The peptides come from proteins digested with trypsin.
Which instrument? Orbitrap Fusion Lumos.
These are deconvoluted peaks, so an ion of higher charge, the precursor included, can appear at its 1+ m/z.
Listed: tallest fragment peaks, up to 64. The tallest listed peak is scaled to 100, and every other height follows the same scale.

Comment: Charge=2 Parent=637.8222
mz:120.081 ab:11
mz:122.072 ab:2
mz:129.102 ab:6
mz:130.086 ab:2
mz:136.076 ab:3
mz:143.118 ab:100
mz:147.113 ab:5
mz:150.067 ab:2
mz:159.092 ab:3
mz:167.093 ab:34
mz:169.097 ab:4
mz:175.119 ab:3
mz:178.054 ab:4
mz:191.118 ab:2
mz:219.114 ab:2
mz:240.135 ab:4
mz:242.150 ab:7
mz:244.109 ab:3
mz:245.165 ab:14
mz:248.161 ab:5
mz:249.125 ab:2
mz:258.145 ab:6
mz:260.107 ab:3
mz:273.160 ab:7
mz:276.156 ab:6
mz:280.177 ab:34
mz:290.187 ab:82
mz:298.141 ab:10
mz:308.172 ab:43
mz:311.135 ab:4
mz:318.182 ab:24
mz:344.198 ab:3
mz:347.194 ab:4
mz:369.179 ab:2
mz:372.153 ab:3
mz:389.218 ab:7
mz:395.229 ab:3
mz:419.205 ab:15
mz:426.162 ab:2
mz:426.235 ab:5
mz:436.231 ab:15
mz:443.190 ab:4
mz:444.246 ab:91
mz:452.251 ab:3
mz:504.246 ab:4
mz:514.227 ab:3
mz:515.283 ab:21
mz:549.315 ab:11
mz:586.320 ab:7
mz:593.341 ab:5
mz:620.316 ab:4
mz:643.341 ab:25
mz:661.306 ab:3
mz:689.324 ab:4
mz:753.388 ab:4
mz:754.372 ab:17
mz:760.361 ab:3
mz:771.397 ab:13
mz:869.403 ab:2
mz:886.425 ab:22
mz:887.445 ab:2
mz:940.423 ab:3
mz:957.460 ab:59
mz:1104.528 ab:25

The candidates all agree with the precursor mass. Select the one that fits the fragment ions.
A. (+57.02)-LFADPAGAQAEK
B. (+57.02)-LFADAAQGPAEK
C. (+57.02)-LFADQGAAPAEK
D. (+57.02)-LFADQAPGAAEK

Answer: C, (+57.02)-LFADQGAAPAEK.

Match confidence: fairly confident, 85%
Matched peaks: 143.118: a1; 444.246: y4; 290.187: a2; 957.460: y10; 643.341: y7; 1104.528: y11; 318.182: b2; 886.425: y9; 515.283: y5; 754.372: y8-NH3; 771.397: y8; 120.081: Imm-F; 298.141: internal-PAE; 586.320: y6; 389.218: b3; 276.156: y2; 258.145: y2-H2O; 129.102: y1-H2O; 147.113: y1; 426.235: y4-H2O; 347.194: y3; 240.135: internal-AAP; 504.246: b4; 753.388: y8-H2O; 169.097: internal-AP; 689.324: b6; 372.153: internal-ADQG; 760.361: b7; 869.403: y9-NH3; 369.179: internal-APAE; 130.086: y1-NH3; 219.114: internal-FA; 191.118: internal-FA-CO